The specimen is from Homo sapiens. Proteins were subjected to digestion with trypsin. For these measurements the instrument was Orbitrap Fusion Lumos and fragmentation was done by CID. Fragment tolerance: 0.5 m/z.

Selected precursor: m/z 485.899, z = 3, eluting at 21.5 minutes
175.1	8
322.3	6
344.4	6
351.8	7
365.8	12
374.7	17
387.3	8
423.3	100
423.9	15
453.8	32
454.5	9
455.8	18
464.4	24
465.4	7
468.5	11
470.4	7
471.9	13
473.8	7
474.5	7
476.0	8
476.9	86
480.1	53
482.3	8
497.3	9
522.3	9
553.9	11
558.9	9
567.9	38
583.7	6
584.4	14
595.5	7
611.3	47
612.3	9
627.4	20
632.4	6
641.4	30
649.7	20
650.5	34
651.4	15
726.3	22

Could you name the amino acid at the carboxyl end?
Arginine (R)

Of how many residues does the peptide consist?
Its length is 9 residues.

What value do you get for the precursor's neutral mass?
1454.675 Da, obtained as 3 × (m/z − 1.00728).

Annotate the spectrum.
* 175.1 = y1
* 322.3 = y2
* 482.3 = y3
* 611.3 = y4
* 726.3 = y5
* 471.9 = y7++
* 365.8 = b4++
* 423.3 = b5++
* 567.9 = b7++
* 641.4 = b8++
* 497.3 = b2-NH3
* 584.4 = b3-NH3
* 558.9 = b7-H2O++
* 632.4 = b8-H2O++
* 480.1 = precursor-H2O+++
* 612.3 = y4 M+1

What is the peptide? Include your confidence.
#1 (+229.16)-RQSEDEC(+57.02)FR (confidence 99%)

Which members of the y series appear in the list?
y1, y2, y3, y4, y5 and y7.

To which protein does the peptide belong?
Histone-lysine N-methyltransferase NSD2 (NSD2, O96028), residues 1236 to 1244.

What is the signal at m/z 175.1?
The signal at m/z 175.1 is annotated y1: the last residue (R), charge 1+.